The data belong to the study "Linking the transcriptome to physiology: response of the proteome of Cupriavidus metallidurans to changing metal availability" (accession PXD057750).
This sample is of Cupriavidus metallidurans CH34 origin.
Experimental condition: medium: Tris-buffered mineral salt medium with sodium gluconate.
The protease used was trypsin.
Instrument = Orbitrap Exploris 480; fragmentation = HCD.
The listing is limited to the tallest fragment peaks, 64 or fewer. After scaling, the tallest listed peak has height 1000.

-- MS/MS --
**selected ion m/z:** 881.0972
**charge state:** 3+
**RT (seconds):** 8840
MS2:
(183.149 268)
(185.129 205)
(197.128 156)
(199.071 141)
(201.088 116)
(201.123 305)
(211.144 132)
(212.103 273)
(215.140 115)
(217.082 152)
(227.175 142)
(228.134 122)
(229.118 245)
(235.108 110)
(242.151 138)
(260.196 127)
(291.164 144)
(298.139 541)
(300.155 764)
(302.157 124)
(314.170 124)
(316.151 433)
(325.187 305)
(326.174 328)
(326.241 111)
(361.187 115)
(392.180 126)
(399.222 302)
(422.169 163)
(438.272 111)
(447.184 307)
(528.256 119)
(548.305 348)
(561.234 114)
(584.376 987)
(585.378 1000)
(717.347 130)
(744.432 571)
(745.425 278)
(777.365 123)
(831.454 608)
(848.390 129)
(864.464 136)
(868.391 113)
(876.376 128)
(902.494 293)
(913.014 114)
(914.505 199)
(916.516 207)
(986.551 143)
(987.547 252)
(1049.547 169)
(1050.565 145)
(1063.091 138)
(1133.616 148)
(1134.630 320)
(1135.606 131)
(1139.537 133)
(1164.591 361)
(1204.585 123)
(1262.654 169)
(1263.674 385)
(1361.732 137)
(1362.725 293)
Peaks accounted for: 291.164 -> y3, 548.305 -> y6, 744.432 -> y8, 831.454 -> y9, 902.494 -> y10, 1049.547 -> y11, 1164.591 -> y12, 217.082 -> b2, 316.151 -> b3, 447.184 -> b4, 876.376 -> b8, 1204.585 -> y23-NH3++, 199.071 -> b2-H2O, 298.139 -> b3-H2O, 528.256 -> b5-H2O, 228.134 -> internal GLG, 392.180 -> internal IDY, 717.347 -> internal PIDYLD
Sequences that fit:
  DTVMVDNTPIDYLDFASPVSGLGSK - probable, 90%
PTMs: none
Molecular formula: C116H181N27O41S
Mass error: +2.6 ppm
Matched intensity: 31%
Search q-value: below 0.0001
Source protein: 3-octaprenyl-4-hydroxybenzoate carboxy-lyase (ubiD, Q1LJV5)
Location: 438-462
Species: Cupriavidus metallidurans